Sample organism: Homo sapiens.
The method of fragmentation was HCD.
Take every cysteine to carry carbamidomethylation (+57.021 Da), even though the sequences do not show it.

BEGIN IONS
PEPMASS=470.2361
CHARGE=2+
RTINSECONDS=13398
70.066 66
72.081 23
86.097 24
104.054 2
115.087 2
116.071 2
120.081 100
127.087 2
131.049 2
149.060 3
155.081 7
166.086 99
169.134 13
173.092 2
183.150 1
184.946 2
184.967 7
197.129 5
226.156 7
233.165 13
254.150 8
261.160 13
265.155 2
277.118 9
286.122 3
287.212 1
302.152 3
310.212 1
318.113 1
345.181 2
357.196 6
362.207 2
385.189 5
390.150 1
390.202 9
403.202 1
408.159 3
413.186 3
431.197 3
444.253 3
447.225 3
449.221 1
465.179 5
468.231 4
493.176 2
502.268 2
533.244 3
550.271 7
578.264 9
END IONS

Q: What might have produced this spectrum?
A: IFEMGPVF (confidence 0.95)

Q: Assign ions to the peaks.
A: 70.066 = imm. P; 72.081 = imm. V; 86.097 = imm. L/I; 104.054 = imm. M; 120.081 = imm. F; 127.087 = int GP-CO; 155.081 = int GP; 166.086 = y1; 169.134 = int PV-CO; 197.129 = int PV; 233.165 = a2; 254.150 = int GPV; 261.160 = b2; 265.155 = y2; 277.118 = int FE; 286.122 = int MGP; 318.113 = int EMG; 362.207 = y3; 385.189 = int MGPV; 390.150 = int FEM-H2O; 390.202 = b3; 408.159 = int FEM; 465.179 = int FEMG; 550.271 = y5; 578.264 = b5

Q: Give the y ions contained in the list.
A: y1, y2, y3 and y5.

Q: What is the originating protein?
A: Cytochrome c oxidase subunit 2 (MT-CO2, P00403), residues 218 to 225.

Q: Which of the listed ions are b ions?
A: b2, b3 and b5.

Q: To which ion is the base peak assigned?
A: m/z 120.081 is labelled imm. F, which refers to the immonium ion of phenylalanine.